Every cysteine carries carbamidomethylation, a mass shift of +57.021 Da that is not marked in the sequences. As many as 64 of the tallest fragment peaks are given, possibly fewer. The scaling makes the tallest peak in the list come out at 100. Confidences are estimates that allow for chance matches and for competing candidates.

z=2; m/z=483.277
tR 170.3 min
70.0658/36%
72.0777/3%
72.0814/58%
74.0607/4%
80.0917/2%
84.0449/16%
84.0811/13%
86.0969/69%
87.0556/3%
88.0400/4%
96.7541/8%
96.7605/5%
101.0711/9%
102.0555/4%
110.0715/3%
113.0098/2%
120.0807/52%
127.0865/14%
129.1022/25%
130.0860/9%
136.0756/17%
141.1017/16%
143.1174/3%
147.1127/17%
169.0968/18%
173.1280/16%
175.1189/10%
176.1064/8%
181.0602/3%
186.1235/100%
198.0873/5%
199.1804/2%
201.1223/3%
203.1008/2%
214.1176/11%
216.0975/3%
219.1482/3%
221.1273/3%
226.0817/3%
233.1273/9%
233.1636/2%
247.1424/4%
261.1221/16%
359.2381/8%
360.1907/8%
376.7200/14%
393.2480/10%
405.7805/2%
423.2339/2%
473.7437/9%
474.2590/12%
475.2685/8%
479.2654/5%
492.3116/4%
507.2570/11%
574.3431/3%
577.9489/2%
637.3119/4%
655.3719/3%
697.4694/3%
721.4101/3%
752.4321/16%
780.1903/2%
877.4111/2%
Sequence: NVPYVFVK - confident, 98%
Chemical formula: C48H72N10O11; Theoretical neutral mass: 964.5382 Da; Share of listed intensity explained: 59%; Protein: Hoip-prov protein (TRIADDRAFT_51156, B3SCL5); Protein positions: 82-89; Observed mass: 964.539 Da; Stretches of unproven order: N1-V2, F6-V7
Ions assigned:
186.1235 a2
72.0814 immonium V
120.0807 immonium F
70.0658 immonium P
129.1022 y1-18
136.0756 immonium Y
147.1127 y1
752.4321 y6
261.1221 PY internal
376.7200 y6^2
84.0811 immonium K-17
507.2570 PYVF internal
214.1176 b2
393.2480 y3
130.0860 y1-17
233.1273 PY-28 internal
360.1907 VPY internal
247.1424 VF internal
492.3116 y4
655.3719 y5
87.0556 a1
219.1482 VF-28 internal

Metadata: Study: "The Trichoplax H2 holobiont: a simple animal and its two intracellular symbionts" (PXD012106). The sample material stems from Trichoplax sp. H2. Sample conditions: material: whole animals. The proteins had been digested by trypsin. Instrument = Q Exactive; fragmentation = HCD.